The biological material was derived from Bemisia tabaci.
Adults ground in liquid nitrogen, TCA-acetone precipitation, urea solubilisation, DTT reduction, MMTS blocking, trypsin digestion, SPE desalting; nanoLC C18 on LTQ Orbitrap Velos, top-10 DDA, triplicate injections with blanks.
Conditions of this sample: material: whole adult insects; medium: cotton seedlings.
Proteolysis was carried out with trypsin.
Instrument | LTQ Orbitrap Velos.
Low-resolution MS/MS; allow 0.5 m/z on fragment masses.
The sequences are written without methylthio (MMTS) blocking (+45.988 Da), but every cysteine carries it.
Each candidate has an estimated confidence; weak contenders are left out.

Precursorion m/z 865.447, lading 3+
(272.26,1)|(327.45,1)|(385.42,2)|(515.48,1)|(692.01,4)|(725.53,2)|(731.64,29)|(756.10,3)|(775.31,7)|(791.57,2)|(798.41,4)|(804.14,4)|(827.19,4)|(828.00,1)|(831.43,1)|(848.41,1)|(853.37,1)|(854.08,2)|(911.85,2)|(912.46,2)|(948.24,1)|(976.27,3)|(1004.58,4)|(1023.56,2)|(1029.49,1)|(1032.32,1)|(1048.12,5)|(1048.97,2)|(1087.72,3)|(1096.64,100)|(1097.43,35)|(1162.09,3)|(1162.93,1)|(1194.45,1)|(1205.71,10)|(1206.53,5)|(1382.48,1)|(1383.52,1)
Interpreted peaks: 692.01 [y14^2] | 756.10 [y16^2] | 791.57 [y17^2] | 827.19 [y18^2] | 976.27 [y22^2] | 1004.58 [y23^2] | 1048.12 [y24^2] | 1096.64 [y25^2] | 731.64 [y25^3] | 1162.09 [y26^2] | 775.31 [y26^3] | 1205.71 [y27^2] | 804.14 [y27^3] | 1087.72 [y25-H2O^2]
Suggested sequence: LASMPSGGAVAAAGAPAGGAPAAEKKEEK
Match confidence: 0.90
Molecular formula: C110H184N32O38S; Calculated monoisotopic mass: 2593.3170 Da; Intensity explained: 71%; Backbone bonds with an ion: 10 of 28; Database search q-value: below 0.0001; Protein's organism: Bemisia tabaci; Precursor neutral mass: 2593.319 Da; Stretches of unproven order: L1-A2, G8-A11, G14-A15, P16-K29